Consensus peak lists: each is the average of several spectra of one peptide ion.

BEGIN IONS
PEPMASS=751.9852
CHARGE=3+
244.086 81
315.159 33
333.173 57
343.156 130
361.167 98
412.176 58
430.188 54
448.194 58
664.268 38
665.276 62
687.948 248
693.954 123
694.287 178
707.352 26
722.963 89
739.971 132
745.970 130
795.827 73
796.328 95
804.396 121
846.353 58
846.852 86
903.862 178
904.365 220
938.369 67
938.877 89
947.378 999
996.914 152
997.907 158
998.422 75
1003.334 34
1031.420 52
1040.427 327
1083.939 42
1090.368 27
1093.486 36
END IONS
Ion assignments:
  707.352 y7
  804.396 y8 +P
  795.827 y15^2+
  846.353 y16^2+ +T
  903.862 y17^2+ +D
  947.378 y18^2+ +S
  996.914 y19^2+ +V
  1040.427 y20^2+ +S
  693.954 y20^3+
  1083.939 y21^2+ +S
  722.963 y21^3+
  361.167 b4
  448.194 b5 +S
  664.268 b7 +DT
  938.369 y18-H2O^2+
  1031.420 y20-H2O^2+
  244.086 b3-H2O
  343.156 b4-H2O
  430.188 b5-H2O
  333.173 a4
  745.970 precursor-H2O^3+
  694.287 y20^3+ 13C
  796.328 y15^2+ 13C
  846.852 y16^2+ 13C
  904.365 y17^2+ 13C
  938.877 y18-H2O^2+ 13C
Peptide matches:
1. SSSVSDTDSASHC[+57.0215]EPGTLDSSK (fairly confident, 90%)
PTMs: carbamidomethylation on C13 | Formula: C87H140N26O42S | Theoretical neutral mass: 2252.9339 Da | Intensity explained: 81% | Cleavages seen: 9 of 21 | Residues whose order the peaks leave open: D8-E14, G16-K22

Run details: organism=Zea mays. The peptide ions were fragmented by CID.